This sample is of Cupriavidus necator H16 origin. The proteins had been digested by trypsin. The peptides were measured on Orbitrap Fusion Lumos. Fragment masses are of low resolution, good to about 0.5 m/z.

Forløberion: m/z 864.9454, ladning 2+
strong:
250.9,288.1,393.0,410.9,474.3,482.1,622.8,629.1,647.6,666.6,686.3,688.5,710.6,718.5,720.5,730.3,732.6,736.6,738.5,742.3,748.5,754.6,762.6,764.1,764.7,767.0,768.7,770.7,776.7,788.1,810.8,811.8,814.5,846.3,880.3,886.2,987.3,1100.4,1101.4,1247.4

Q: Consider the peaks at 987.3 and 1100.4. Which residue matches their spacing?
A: The gap amounts to 113.1; the matching residue is leucine or isoleucine (L/I) at residue mass 113.1.

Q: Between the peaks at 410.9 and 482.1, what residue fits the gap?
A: The separation is 71.2, consistent with alanine (A) at residue mass 71.0.

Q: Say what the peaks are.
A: y2 +LR at 288.1 | y4 +AD at 474.3 | y6 +PD at 686.3 | y8 +TV at 886.2 | y9 +T at 987.3 | y10 +I at 1100.4 | y11 +F at 1247.4 | b4 at 410.9 | b5 +A at 482.1 | b6 +F at 629.1 | b7 +I at 742.3 | b4-18 at 393.0 | y10 isotope at 1101.4

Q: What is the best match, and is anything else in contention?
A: [-17.0265]-QLGEAFITTVPDADLR (prob. 0.99)

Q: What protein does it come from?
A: 3-dehydroquinate synthase (aroB, Q0K669), residues 336 to 351.

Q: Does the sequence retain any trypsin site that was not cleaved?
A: No missed sites.